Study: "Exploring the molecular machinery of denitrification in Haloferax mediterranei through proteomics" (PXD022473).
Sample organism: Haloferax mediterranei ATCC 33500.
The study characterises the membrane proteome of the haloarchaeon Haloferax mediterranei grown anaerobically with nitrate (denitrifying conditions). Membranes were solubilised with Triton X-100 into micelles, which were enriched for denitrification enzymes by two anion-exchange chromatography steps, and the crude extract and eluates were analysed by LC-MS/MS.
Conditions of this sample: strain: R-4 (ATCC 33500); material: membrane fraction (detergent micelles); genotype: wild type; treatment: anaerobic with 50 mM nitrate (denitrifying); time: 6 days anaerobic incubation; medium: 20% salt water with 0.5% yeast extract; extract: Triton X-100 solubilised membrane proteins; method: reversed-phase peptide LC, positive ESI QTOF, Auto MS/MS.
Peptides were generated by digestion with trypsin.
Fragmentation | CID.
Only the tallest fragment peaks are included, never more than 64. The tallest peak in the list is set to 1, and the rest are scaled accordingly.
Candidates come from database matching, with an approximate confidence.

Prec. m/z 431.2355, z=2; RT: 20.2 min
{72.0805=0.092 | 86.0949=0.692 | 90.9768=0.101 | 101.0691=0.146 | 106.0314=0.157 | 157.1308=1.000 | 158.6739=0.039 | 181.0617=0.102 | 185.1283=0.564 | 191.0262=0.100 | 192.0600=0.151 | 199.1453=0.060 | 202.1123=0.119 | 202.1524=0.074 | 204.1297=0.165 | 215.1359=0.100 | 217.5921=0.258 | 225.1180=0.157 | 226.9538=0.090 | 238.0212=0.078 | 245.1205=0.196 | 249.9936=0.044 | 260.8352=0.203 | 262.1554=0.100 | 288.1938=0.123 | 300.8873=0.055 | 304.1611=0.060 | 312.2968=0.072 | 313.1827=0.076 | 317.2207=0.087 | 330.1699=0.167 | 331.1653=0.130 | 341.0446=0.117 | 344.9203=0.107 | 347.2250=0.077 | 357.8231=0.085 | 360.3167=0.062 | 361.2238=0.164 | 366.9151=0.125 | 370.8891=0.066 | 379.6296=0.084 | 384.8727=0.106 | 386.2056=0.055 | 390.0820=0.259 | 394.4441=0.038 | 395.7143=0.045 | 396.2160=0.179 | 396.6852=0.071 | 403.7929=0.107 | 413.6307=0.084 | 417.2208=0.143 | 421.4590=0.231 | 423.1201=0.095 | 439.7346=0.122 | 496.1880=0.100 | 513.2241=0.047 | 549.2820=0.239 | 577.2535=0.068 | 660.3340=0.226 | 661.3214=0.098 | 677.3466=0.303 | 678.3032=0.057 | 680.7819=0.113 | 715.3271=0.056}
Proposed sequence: ALQSDLSK, strong, 85%
Modifications: none; Calculated mass: 860.4603 Da; Explained intensity: 36%; Cleavages seen: 4 of 7; Protein's organism: Haloferax mediterranei; Neutral mass: 860.456 Da
Assignments:
86.0949 → imm. L/I
101.0691 → imm. Q
157.1308 → a2+
185.1283 → b2+
313.1827 → b3+
330.1699 → y6-H2O++
347.2250 → y3+
395.7143 → y7++
549.2820 → y5+
677.3466 → y6+